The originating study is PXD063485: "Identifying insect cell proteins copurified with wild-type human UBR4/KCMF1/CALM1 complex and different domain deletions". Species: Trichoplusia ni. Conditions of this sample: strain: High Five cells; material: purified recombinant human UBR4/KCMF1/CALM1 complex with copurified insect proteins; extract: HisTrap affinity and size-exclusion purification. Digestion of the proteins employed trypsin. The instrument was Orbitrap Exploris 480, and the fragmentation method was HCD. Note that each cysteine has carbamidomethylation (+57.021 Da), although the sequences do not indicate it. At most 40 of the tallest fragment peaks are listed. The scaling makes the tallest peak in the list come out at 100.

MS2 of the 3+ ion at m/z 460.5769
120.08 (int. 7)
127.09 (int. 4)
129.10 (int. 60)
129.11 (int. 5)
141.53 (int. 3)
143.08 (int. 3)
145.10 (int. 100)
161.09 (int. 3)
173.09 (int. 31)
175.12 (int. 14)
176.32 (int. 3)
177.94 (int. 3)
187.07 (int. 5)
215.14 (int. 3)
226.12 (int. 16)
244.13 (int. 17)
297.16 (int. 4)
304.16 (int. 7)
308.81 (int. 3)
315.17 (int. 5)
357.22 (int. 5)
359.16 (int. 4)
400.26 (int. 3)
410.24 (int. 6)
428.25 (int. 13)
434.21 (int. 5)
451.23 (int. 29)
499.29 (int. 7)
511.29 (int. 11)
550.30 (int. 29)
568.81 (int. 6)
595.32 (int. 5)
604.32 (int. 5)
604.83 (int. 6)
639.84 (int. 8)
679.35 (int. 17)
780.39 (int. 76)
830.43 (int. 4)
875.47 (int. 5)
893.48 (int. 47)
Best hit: TAADKLTEVFER, 99%
Calculated mass: 1378.7092 Da; Error: -0.3 ppm; Share of listed intensity explained: 82%; Bonds covered: 11 of 11; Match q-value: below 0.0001; Protein: Protein PRRC2C-like (LOC113493000, A0A7E5VE28); Residues: 721-732; Protein's organism: Trichoplusia ni; Residues the ladder does not order: none
Annotation:
y1	175.12
y2	304.16
y3	451.23
y3^2	226.12
y4	550.30
y5	679.35
y6	780.39
y7	893.48
y8^2	511.29
y9^2	568.81
y10^2	604.32
y11^2	639.84
b2	173.09
b3	244.13
b4	359.16
b8	830.43
y3-17	434.21
y7-18	875.47
y10-18^2	595.32
a2	145.10
internal-AA	143.08
internal-AD	187.07
internal-LT	215.14
internal-ADK	315.17
internal-DKL	357.22
internal-ADKL	428.25
imm. F	120.08
y10^2 iso1	604.83